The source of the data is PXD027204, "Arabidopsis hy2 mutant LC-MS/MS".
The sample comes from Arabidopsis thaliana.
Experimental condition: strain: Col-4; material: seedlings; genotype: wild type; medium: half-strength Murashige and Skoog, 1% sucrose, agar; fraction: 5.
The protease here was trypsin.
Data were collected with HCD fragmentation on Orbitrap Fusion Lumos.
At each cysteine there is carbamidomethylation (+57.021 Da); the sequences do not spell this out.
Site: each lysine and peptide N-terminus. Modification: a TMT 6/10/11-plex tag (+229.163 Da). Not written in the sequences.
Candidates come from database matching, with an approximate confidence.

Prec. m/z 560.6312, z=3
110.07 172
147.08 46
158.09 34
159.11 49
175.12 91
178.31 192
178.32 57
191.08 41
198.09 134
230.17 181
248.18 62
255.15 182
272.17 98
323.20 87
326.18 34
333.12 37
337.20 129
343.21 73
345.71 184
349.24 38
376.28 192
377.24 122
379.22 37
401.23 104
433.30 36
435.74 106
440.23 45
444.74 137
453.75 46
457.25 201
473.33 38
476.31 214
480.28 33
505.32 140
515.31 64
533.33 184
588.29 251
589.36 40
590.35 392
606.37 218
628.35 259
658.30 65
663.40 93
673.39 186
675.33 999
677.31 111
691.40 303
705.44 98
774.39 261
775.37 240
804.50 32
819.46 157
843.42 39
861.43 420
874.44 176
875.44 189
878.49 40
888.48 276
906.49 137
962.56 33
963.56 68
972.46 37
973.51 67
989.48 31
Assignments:
| m/z | ion |
|---|---|
| 175.12 | y1 +R |
| 272.17 | y2 +P |
| 343.21 | y3 +A |
| 457.25 | y4 +N |
| 588.29 | y5 +M |
| 675.33 | y6 +S |
| 774.39 | y7 +V |
| 861.43 | y8 +S |
| 989.48 | y9 +Q |
| 377.24 | b1 +F |
| 476.31 | b2 +V |
| 533.33 | b3 +G |
| 590.35 | b4 +G |
| 691.40 | b5 +T |
| 819.46 | b6 +Q |
| 906.49 | b7 +S |
| 158.09 | y1-NH3 |
| 255.15 | y2-NH3 |
| 326.18 | y3-NH3 |
| 440.23 | y4-NH3 |
| 658.30 | y6-NH3 |
| 843.42 | y8-H2O |
| 972.46 | y9-NH3 |
| 673.39 | b5-H2O |
| 888.48 | b7-H2O |
| 349.24 | a1 |
| 663.40 | a5 |
| 878.49 | a7 |
| 333.12 | SMN internal |
| 230.17 | cleaved tag |
Best match: FVGGTQSVSMNAPR, 99%
PTMs: only the fixed ones
Formula: C69[13C]4H119N20[15N]O22S
Calculated monoisotopic mass: 1678.8664 Da
Matched intensity: 59%
Observed mass: 1678.872 Da
Order taken from the database: none